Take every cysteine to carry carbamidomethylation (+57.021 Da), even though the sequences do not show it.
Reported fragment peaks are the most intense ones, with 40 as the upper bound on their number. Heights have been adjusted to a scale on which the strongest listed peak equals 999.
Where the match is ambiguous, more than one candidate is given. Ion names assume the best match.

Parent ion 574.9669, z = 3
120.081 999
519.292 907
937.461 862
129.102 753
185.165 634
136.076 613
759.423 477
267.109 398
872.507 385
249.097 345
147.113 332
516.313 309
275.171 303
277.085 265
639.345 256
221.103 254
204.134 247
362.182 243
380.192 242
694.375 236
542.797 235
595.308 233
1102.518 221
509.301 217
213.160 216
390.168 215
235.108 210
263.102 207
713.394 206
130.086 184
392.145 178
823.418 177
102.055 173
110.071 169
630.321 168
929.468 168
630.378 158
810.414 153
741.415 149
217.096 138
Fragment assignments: 147.11 (y1 +K), 204.13 (y2 +G), 275.17 (y3 +A), 519.29 (y5 +PF), 810.41 (y7 +YQ), 1102.52 (y9 +YE), 267.11 (b2 +EH), 380.19 (b3 +L), 129.10 (y1-H2O), 130.09 (y1-NH3), 630.32 (y6-NH3), 249.10 (b2-H2O), 362.18 (b3-H2O), 102.06 (a1), 110.07 (imm(H)), 120.08 (imm(F)), 136.08 (imm(Y))
Best hit: EHLLKYEYQPFAGK (prob. 99%)
Modifications: none
Molecular formula: C82H119N19O22
Theoretical neutral mass: 1721.8777 Da
Mass error: +0.7 ppm
Bonds covered: 8 of 13
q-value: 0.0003
Protein: WD repeat-containing protein 1 (WDR1, O75083)
Measured neutral mass: 1721.879 Da
Order not shown by the fragments: E1-H2, L4-K5, Y6-E7, Y8-Q9, P10-F11

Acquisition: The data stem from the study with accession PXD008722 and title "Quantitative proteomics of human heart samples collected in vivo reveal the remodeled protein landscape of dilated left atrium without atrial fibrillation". The sample originates from Homo sapiens. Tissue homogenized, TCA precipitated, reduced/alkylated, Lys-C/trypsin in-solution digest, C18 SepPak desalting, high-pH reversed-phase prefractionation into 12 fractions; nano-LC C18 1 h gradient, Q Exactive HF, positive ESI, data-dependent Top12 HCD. Recorded for this sample: material: right atrium biopsy; clinical group: mitral valve regurgitation; fraction: 11. Protein digestion was performed with trypsin. Fragmentation: HCD.